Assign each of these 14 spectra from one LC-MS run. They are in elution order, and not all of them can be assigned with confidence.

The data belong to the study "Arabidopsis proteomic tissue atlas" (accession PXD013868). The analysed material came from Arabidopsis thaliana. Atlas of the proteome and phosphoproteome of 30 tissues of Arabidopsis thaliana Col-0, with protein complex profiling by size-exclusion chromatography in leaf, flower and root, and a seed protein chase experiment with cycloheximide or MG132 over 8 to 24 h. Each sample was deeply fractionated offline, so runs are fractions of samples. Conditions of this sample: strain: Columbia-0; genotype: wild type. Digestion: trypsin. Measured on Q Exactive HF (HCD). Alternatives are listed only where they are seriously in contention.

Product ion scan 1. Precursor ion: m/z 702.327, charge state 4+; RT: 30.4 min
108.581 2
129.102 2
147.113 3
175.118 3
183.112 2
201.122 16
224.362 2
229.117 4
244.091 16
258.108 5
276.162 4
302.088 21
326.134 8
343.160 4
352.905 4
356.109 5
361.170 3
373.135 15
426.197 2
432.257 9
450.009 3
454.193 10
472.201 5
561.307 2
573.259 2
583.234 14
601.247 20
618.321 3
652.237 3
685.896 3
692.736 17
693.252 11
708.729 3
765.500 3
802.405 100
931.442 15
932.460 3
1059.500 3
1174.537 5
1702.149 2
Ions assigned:
y1	175.12
y2	276.16
y4	561.31
b2	229.12
b3	343.16
b4	472.20
b11	1174.54
b3-17	326.13
b4-18	454.19
a2	201.12
Best candidate: EVNETAERASSQHSSMQQ[Deamidated]ELERTR isolated at M+2
Confidence: weak, 40%
Competing matches: EVNETAERASSQ[Deamidated]HSSMQQELERTR isolated at M+2, very weak, 20%; EVNETAERASSQHSSMQ[Deamidated]QELERTR isolated at M+2, very weak, 20%; EVNETAERASSQHSSMQQELERTR isolated at M+3, very weak, 10%
Neutral mass: 2805.279 Da (M+2 peak)

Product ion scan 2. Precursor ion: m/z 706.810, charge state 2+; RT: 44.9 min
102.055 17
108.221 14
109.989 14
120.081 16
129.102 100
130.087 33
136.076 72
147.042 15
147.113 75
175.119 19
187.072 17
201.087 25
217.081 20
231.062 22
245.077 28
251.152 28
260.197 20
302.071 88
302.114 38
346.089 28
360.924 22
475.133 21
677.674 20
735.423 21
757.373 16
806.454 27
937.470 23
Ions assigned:
y1	147.11
y2	260.20
y7	806.45
y8	937.47
b2	231.06
b3	346.09
b4	475.13
y1-18	129.10
y1-17	130.09
immonium E	102.06
Best candidate: DDDEMMKEGTLK isolated at M+1
Confidence: very strong, 99%
Calculated mass: 1410.6007 Da
Share of listed intensity explained: 44%
Neutral mass: 1411.605 Da (M+1 peak)

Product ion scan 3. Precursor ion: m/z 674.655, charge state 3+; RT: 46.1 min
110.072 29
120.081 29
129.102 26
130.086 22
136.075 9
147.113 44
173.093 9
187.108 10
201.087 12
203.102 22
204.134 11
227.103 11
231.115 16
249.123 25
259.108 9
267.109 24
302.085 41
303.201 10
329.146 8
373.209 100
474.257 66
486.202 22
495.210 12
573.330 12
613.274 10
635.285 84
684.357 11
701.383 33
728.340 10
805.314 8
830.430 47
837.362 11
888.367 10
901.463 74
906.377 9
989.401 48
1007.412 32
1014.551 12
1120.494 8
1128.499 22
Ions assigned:
y1	147.11
y3	373.21
y3(2+)	187.11
y4	474.26
y5	573.33
y6	701.38
y7	830.43
y8	901.46
y9	1014.55
b7	805.31
b8	906.38
b9	1007.41
b10	1120.49
y1-18	129.10
y1-17	130.09
y6-17	684.36
b8-18	888.37
b9-18	989.40
b9-18(2+)	495.21
a2	203.10
internal-AE-28	173.09
internal-AE	201.09
internal-PE	227.10
internal-AEQ	329.15
Best candidate: TEDKDTDTTIAEQVTPEK isolated at M+1
Confidence: very strong, 99%
Calculated mass: 2019.9484 Da
Share of listed intensity explained: 64%
Neutral mass: 2020.943 Da (M+1 peak)

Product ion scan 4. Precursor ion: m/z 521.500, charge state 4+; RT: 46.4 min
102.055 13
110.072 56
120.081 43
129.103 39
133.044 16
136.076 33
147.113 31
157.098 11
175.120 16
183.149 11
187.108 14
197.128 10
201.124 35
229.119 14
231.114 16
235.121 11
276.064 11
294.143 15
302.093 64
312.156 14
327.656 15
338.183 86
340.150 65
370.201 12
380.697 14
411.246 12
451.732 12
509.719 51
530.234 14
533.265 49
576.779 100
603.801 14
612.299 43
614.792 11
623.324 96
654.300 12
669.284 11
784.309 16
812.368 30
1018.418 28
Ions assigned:
y1	175.12
y2	338.18
y5	669.28
y6	784.31
y8	1018.42
y8(2+)	509.72
y8(3+)	340.15
y10(2+)	614.79
b5	654.30
b5(2+)	327.66
immonium E	102.06
immonium H	110.07
immonium C(cam)	133.04
immonium Y	136.08
Best candidate: KLHC[Carbamidomethyl]DISPLPHDSEDYR isolated at M+1
Confidence: strong, 90%
Calculated mass: 2080.9636 Da
Share of listed intensity explained: 37%
Neutral mass: 2081.971 Da (M+1 peak)

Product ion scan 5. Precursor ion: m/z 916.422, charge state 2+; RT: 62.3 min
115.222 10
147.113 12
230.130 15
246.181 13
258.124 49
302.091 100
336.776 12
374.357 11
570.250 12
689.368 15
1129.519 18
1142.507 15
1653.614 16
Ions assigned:
y1	147.11
y2	246.18
y6	689.37
b2	258.12
a2	230.13
Best candidate: AWLDSEHDTSPMTNVK isolated at M+1
Confidence: strong, 90%
Calculated mass: 1829.8254 Da
Share of listed intensity explained: 35%
Neutral mass: 1830.829 Da (M+1 peak)

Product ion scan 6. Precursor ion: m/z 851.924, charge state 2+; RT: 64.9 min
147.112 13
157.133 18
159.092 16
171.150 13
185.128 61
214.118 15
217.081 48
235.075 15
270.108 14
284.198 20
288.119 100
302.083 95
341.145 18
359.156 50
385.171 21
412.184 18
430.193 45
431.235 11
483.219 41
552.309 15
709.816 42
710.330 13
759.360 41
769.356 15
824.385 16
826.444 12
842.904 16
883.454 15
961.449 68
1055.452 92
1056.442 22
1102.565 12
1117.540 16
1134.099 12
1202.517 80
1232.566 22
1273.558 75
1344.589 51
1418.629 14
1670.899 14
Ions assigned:
y4	431.24
y7	824.39
y8	961.45
y10	1117.54
y11	1232.57
y12	1418.63
y12(2+)	709.82
y13(2+)	759.36
b2	185.13
b3	284.20
a2	157.13
prec-17(2+)	842.90
immonium W	159.09
Best candidate: AIVWDGVHYTEAANR isolated at M+1
Confidence: very strong, 99%
Calculated mass: 1700.8271 Da
Share of listed intensity explained: 28%
Neutral mass: 1701.833 Da (M+1 peak)

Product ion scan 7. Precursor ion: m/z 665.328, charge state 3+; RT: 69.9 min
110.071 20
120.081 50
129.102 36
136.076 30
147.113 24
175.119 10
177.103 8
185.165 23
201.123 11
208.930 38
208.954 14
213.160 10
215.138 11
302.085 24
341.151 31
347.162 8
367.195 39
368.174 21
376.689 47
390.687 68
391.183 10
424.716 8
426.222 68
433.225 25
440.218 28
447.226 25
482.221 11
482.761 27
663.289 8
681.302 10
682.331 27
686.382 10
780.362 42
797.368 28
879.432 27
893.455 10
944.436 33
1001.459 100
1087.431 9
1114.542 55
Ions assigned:
y1	147.11
y3	367.20
y4	482.22
y6	682.33
y7	797.37
y8	944.44
y9	1001.46
y10	1114.54
b6	681.30
b6(2+)	341.15
b7	780.36
b7(2+)	390.69
b8	879.43
b8(2+)	440.22
y1-18	129.10
b4-18	433.23
b6-18	663.29
internal-VL-28	185.17
internal-TV	201.12
internal-VL	213.16
immonium H	110.07
immonium F	120.08
immonium Y	136.08
Best candidate: HGKQDDVVLGFDTVDGYK isolated at M+1
Confidence: very strong, 99%
Calculated mass: 1991.9589 Da
Share of listed intensity explained: 68%
Neutral mass: 1992.962 Da (M+1 peak)

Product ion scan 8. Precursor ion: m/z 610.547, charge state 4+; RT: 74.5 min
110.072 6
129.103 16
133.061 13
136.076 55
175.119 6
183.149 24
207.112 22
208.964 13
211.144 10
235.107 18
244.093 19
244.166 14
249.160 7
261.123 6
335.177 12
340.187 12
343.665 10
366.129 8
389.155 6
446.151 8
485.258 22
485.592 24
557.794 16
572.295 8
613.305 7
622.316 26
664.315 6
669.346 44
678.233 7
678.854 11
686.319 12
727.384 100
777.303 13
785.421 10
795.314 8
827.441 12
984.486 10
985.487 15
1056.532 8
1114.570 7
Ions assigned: no ion series assigned
Best candidate: unknown
Neutral mass: 2438.159 Da

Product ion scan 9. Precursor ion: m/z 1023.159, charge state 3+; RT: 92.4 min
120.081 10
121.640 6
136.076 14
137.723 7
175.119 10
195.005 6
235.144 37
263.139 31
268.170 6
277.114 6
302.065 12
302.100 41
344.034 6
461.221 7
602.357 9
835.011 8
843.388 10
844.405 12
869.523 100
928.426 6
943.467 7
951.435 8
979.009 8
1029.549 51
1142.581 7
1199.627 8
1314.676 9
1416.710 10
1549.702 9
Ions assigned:
y1	175.12
y5	602.36
y8	869.52
y9	1029.55
y13	1416.71
b2	263.14
b13	1549.70
a2	235.14
immonium F	120.08
immonium Y	136.08
Best candidate: VYFESDEVHAC[Carbamidomethyl]IVTC[Carbamidomethyl]GGLC[Carbamidomethyl]PGLNTVIR isolated at M+1
Confidence: strong, 90%
Calculated mass: 3065.4409 Da
Share of listed intensity explained: 61%
Neutral mass: 3066.455 Da (M+1 peak)

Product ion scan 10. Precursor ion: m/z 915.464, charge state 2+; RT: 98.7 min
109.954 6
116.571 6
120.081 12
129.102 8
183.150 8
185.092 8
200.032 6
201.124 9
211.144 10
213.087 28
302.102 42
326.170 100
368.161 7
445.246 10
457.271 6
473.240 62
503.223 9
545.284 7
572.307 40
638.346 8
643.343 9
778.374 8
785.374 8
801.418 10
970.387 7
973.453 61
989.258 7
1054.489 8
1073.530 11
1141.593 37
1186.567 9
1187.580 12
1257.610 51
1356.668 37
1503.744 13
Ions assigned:
y6	638.35
y7	801.42
y9	973.45
y11	1186.57
y12	1257.61
y13	1356.67
y14	1503.74
b2	213.09
b3	326.17
b4	473.24
b5	572.31
b6	643.34
y1-18	129.10
y2-17	201.12
y5-18	457.27
a2	185.09
a4	445.25
internal-PL-28	183.15
internal-PL	211.14
immonium F	120.08
y11 M+1	1187.58
Best candidate: DPLFVANVGDYYSGLAK isolated at M+1
Confidence: very strong, 99%
Calculated mass: 1827.9043 Da
Share of listed intensity explained: 75%
Neutral mass: 1828.913 Da (M+1 peak)

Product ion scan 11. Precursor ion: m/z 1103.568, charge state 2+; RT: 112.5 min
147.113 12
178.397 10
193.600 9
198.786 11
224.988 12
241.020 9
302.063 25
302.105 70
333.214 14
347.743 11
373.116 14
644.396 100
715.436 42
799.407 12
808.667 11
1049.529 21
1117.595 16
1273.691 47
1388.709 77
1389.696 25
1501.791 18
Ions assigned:
y1	147.11
y3	333.21
y6	644.40
y7	715.44
y10	1117.60
y12	1273.69
y13	1388.71
y14	1501.79
b7-18	799.41
Best candidate: SIENM[Oxidation]LIDGVDTWAPTLSVK isolated at M+1
Confidence: strong, 90%
Calculated mass: 2204.1035 Da
Share of listed intensity explained: 60%
Neutral mass: 2205.121 Da (M+1 peak)

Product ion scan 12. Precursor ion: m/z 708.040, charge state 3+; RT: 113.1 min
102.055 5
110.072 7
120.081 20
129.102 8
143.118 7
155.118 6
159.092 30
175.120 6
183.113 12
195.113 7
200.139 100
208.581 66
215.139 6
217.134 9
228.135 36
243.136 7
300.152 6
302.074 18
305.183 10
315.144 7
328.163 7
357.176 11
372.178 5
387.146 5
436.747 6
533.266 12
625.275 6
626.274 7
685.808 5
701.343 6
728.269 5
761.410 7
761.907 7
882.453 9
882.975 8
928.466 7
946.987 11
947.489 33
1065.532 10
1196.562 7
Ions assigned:
y3	305.18
y6	701.34
y8	928.47
y9	1065.53
y9(2+)	533.27
y10	1196.56
y13(2+)	761.41
y15(2+)	882.45
y16(2+)	946.99
b2	228.14
b3	357.18
y1-18	129.10
a2	200.14
internal-LEE	372.18
immonium E	102.06
immonium H	110.07
y13(2+) M+1	761.91
y16(2+) M+1	947.49
Best candidate: NLEELLVLMHNIC[Carbamidomethyl]HVSAK isolated at M+2
Confidence: strong, 90%
Calculated mass: 2119.0918 Da
Share of listed intensity explained: 53%
Neutral mass: 2121.098 Da (M+2 peak)

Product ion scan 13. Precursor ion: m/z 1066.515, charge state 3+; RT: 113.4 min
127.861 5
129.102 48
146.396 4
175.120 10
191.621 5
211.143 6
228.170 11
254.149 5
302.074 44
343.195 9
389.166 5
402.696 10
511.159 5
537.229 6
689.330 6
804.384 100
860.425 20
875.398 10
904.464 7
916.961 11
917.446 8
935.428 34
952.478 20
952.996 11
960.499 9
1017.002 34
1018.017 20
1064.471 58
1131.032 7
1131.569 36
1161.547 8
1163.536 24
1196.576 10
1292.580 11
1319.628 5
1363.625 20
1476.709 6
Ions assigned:
y1	175.12
y4	537.23
y7	804.38
y7(2+)	402.70
y8	935.43
y9	1064.47
y10	1163.54
y11	1292.58
y12	1363.63
y13	1476.71
b2	228.17
b3	343.20
b6	689.33
b8	875.40
b15(2+)	860.43
b16(2+)	916.96
b17(2+)	952.48
b18(2+)	1017.00
b21(2+)	1196.58
y3-17	389.17
b2-17	211.14
Best candidate: VKDMSQADFGRLELELAEVEMPGLMAC[Carbamidomethyl]R isolated at M+2
Confidence: strong, 90%
Calculated mass: 3194.5232 Da
Share of listed intensity explained: 65%
Neutral mass: 3196.523 Da (M+2 peak)

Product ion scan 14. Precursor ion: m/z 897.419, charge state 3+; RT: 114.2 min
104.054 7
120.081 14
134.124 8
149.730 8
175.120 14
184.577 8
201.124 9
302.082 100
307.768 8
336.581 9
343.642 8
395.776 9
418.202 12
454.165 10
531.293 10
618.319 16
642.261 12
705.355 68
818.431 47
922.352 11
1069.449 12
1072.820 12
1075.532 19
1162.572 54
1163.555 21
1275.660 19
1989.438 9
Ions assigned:
y1	175.12
y3	418.20
y4	531.29
y5	618.32
y6	705.36
y7	818.43
y9	1075.53
y10	1162.57
y11	1275.66
b4	454.17
b9	922.35
b10	1069.45
b12-18(2+)	642.26
internal-LS	201.12
immonium M	104.05
immonium F	120.08
Best candidate: NHDSPANEGFMTLLSEQISSLNER isolated at M+1
Confidence: strong, 85%
Competing matches: NHDSPAN[Deamidated]EGFMTLLSEQISSLNER, very weak, 10%
Calculated mass: 2688.2450 Da
Share of listed intensity explained: 63%
Neutral mass: 2689.235 Da (M+1 peak)